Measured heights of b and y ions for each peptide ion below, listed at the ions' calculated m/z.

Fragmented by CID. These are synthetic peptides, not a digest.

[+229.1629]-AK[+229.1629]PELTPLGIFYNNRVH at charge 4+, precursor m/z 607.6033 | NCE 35
[
#1 268.137:2 "y6 3+"
#2 320.170:2 "y5 2+"
#3 329.736:2 "b2 2+"
#4 401.701:7 "y6 2+"
#5 411.246:2 "y3"
#6 442.784:5 "b4 2+"
#7 443.907:2 "y11 3+"
#8 475.236:11 "y7 2+"
#9 499.326:7 "b5 2+"
#10 525.289:10 "y4"
#11 531.778:4 "y8 2+"
#12 549.850:33 "b6 2+"
#13 558.298:2 "y14 3+"
#14 560.288:4 "y9 2+"
#15 590.649:4 "y15 3+"
#16 598.376:4 "b7 2+"
#17 639.332:21 "y5"
#18 654.918:13 "b8 2+"
#19 658.465:1 "b2"
#20 665.357:4 "y11 2+"
#21 683.429:100 "b9 2+"
#22 709.735:3 "y16 3+"
#23 715.881:3 "y12 2+"
#24 725.089:36 "b15 3+"
#25 739.971:75 "b10 2+"
#26 758.112:75 "b16 3+"
#27 802.395:22 "y6"
#28 813.505:16 "b11 2+"
#29 885.470:2 "y15 2+"
#30 895.037:1 "b12 2+"
#31 949.464:14 "y7"
#32 952.058:1 "b13 2+"
#33 1098.692:1 "b6"
#34 1119.569:2 "y9"
]

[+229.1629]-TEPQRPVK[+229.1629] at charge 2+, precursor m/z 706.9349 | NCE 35
[
#1 331.218:17 "b1"
#2 376.276:23 "y1"
#3 421.240:2 "b5 2+"
#4 460.260:29 "b2"
#5 475.344:3 "y2"
#6 477.308:62 "y6 2+"
#7 519.301:15 "b7 2+"
#8 541.830:6 "y7 2+"
#9 572.397:53 "y3"
#10 685.372:100 "b4"
#11 728.498:4 "y4"
#12 841.473:10 "b5"
#13 856.557:3 "y5"
#14 938.526:3 "b6"
#15 953.609:78 "y6"
#16 1037.594:23 "b7"
#17 1082.652:13 "y7"
]

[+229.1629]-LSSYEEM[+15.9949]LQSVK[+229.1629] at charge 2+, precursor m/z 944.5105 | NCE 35
[
#1 343.254:31 "b1"
#2 376.276:100 "y1"
#3 430.286:18 "b2"
#4 475.344:27 "y2"
#5 517.318:16 "b3"
#6 562.376:81 "y3"
#7 680.382:24 "b4"
#8 690.435:43 "y4"
#9 729.871:2 "y10 2+"
#10 773.387:1 "y11 2+"
#11 803.519:31 "y5"
#12 809.424:82 "b5"
#13 938.467:14 "b6"
#14 950.554:3 "y6"
#15 1079.597:36 "y7"
#16 1085.502:15 "b7"
#17 1198.586:25 "b8"
#18 1208.639:19 "y8"
#19 1326.645:38 "b9"
#20 1371.703:9 "y9"
#21 1413.677:15 "b10"
#22 1458.735:15 "y10"
#23 1512.745:34 "b11"
#24 1545.767:30 "y11"
]

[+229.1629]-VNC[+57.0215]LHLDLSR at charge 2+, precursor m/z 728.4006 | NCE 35
[
#1 262.151:3 "y2"
#2 302.177:3 "y5 2+"
#3 329.239:10 "b1"
#4 375.235:73 "y3"
#5 427.248:21 "y7 2+"
#6 443.282:6 "b2"
#7 483.773:6 "b6 2+"
#8 490.262:15 "y4"
#9 541.287:48 "b7 2+"
#10 564.285:2 "y9 2+"
#11 597.829:16 "b8 2+"
#12 603.346:30 "y5"
#13 641.345:10 "b9 2+"
#14 716.396:23 "b4"
#15 740.405:15 "y6"
#16 853.489:31 "y7"
#17 966.539:13 "b6"
#18 1013.520:13 "y8"
#19 1081.566:100 "b7"
#20 1127.563:33 "y9"
#21 1194.650:5 "b8"
#22 1281.682:12 "b9"
]

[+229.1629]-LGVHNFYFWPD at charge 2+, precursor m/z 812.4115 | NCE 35
[
#1 231.098:4 "y2"
#2 343.254:4 "b1"
#3 375.727:2 "b5 2+"
#4 400.276:5 "b2"
#5 417.177:9 "y3"
#6 449.261:10 "b6 2+"
#7 499.344:3 "b3"
#8 530.792:33 "b7 2+"
#9 563.243:1 "y8 2+"
#10 564.245:1 "y4"
#11 604.327:100 "b8 2+"
#12 636.403:5 "b4"
#13 641.288:1 "y10 2+"
#14 697.366:64 "b9 2+"
#15 727.309:3 "y5"
#16 745.893:24 "b10 2+"
#17 750.446:6 "b5"
#18 897.514:7 "b6"
#19 1060.578:13 "b7"
#20 1125.479:1 "y8"
#21 1207.646:28 "b8"
#22 1393.725:35 "b9"
]

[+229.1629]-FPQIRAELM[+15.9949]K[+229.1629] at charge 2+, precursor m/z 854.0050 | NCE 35
[
#1 376.276:31 "y1"
#2 377.239:74 "b1"
#3 474.291:5 "b2"
#4 523.311:14 "y2"
#5 536.311:7 "b7 2+"
#6 592.853:7 "b8 2+"
#7 602.350:7 "b3"
#8 636.395:33 "y3"
#9 666.371:52 "b9 2+"
#10 715.434:12 "b4"
#11 765.438:19 "y4"
#12 836.475:45 "y5"
#13 871.535:14 "b5"
#14 942.572:5 "b6"
#15 992.576:5 "y6"
#16 1071.615:57 "b7"
#17 1105.660:10 "y7"
#18 1184.699:21 "b8"
#19 1233.719:2 "y8"
#20 1330.771:100 "y9"
#21 1331.734:57 "b9"
]

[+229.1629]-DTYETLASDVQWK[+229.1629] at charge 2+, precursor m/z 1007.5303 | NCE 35
[
#1 345.197:18 "b1"
#2 376.276:30 "y1"
#3 446.245:13 "b2"
#4 531.793:19 "y7 2+"
#5 562.355:50 "y2"
#6 609.308:20 "b3"
#7 690.414:28 "y3"
#8 738.351:54 "b4"
#9 784.912:1 "y11 2+"
#10 789.482:100 "y4"
#11 839.398:44 "b5"
#12 904.509:21 "y5"
#13 952.482:46 "b6"
#14 991.541:46 "y6"
#15 1023.520:37 "b7"
#16 1062.578:62 "y7"
#17 1110.552:14 "b8"
#18 1175.662:25 "y8"
#19 1225.579:78 "b9"
#20 1276.710:39 "y9"
#21 1324.647:19 "b10"
#22 1405.752:15 "y10"
#23 1452.706:22 "b11"
#24 1568.816:8 "y11"
#25 1638.785:7 "b12"
#26 1669.864:9 "y12"
]